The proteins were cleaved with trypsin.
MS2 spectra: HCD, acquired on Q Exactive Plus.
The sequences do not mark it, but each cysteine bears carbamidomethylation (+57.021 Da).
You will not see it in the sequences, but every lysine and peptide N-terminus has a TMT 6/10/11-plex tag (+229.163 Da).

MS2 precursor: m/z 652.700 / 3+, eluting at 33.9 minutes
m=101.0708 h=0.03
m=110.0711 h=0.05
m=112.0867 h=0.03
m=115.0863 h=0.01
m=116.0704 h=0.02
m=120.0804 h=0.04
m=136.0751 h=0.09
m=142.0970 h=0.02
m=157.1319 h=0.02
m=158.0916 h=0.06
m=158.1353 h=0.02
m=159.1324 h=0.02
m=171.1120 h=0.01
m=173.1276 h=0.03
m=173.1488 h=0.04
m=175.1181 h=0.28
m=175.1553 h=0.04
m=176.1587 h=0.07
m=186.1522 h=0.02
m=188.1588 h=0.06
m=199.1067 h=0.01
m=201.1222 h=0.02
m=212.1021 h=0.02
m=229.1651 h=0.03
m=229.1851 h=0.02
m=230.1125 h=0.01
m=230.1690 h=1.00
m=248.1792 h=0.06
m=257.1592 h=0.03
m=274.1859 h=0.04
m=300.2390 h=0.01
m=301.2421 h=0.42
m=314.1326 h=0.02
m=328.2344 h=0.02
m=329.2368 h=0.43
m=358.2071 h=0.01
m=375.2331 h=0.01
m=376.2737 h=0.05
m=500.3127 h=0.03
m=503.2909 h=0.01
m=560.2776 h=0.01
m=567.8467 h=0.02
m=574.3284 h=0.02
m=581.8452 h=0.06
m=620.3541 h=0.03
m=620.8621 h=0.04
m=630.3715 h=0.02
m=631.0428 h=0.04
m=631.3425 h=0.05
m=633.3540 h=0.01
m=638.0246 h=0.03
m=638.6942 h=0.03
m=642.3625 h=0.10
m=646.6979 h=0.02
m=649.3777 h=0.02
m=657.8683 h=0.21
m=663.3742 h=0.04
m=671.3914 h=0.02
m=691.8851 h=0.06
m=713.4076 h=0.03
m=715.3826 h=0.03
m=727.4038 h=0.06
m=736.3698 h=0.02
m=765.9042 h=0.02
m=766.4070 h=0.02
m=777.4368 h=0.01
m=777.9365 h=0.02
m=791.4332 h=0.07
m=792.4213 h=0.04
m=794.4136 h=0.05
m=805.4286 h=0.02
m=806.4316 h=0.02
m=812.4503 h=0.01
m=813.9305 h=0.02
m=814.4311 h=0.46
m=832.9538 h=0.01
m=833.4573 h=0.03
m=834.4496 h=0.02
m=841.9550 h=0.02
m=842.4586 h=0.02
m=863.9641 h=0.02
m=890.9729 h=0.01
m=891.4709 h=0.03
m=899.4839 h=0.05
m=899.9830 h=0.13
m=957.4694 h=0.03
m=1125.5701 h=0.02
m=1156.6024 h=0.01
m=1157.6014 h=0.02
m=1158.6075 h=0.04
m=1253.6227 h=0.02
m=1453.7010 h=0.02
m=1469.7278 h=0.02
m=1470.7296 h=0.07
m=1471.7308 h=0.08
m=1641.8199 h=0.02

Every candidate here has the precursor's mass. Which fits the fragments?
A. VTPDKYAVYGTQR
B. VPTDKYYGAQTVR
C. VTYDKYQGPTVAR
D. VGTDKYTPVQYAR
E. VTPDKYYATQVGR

VPTDKYYGAQTVR, listed as B. Matches (b and y ions) = 10 for A, 21 for B, 5 for C, 4 for D and 12 for E.

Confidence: secure, 99%
Assigned peaks:
  101.07 Q immonium
  112.09 R-NH3 immonium
  136.08 Y immonium
  158.09 y1-NH3
  171.11 int PT-CO
  173.13 int TV-CO
  175.12 y1
  199.11 int PT
  201.12 int TV
  212.10 int QT-H2O
  230.11 int QT
  230.17 tag ion
  257.16 y2-NH3
  274.19 y2
  301.24 a1
  314.13 int PTD
  329.24 b1
  358.21 y3-NH3
  375.23 y3
  500.31 b5^2+
  503.29 y4
  574.33 y5
  581.85 b6^2+
  631.34 y6
  642.36 b4
  646.70 prec-H2O^3+
  657.87 y9^2+
  663.37 b7^2+
  671.39 int PTDK
  691.89 b8^2+
  715.38 y10^2+
  727.40 b9^2+
  765.90 y11^2+
  766.41 y11^2+ M+1
  791.43 b10^2+
  794.41 y7
  805.43 y12-H2O^2+
  814.43 y12^2+
  832.95 b11-H2O^2+
  833.46 b11-H2O^2+ M+1
  834.45 int PTDKY
  841.96 b11^2+
  842.46 b11^2+ M+1
  957.47 y8